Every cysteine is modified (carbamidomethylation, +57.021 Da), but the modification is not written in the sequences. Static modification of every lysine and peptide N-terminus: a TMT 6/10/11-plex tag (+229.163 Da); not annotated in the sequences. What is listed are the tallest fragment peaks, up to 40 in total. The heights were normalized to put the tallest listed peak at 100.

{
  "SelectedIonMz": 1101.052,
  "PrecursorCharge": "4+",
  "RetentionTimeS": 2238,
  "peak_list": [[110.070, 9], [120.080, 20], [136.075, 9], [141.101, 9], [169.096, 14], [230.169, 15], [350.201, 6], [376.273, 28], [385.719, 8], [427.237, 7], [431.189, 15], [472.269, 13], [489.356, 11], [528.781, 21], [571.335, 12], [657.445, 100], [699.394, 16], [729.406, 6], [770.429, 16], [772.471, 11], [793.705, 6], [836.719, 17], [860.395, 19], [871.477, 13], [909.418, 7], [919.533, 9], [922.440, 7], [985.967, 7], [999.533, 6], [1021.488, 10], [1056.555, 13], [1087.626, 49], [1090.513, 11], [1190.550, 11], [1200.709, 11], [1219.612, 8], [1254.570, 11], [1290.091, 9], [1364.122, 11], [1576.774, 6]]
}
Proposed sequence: GGQVQATQGYLEDEHAGAHAEEAFFNTILPAFDPALK (confidence 99%)
PTMs: only the fixed ones
Elemental formula: C193[13C]8H300N48[15N]2O61
Explained intensity: 85%
Cleavages seen: 22 of 36
Order not fixed by the main ion series: G1-Q3, L11-D13, E14-G17, H19-E21, F25-I28, P30-A31, P34-A35
Identified fragments:
110.070	imm H
120.080	imm F
136.075	imm Y
141.101	int(PA-CO)
169.096	int(PA)
230.169	tag ion
376.273	y1
431.189	int(PAFD)
472.269	b3
489.356	y2
571.335	b4
657.445	y4
699.394	b5
770.429	b6
772.471	y5
793.705	b21³⁺
836.719	b22³⁺
860.395	b23³⁺
871.477	b7
909.418	b24³⁺
919.533	y6
985.967	b17²⁺
999.533	b8
1021.488	b18²⁺
1056.555	b9
1087.626	y8
1200.709	y9
1219.612	b10
1254.570	b22²⁺
1290.091	b23²⁺
1576.774	b13

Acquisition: The sample was digested using trypsin. Acquired with HCD fragmentation.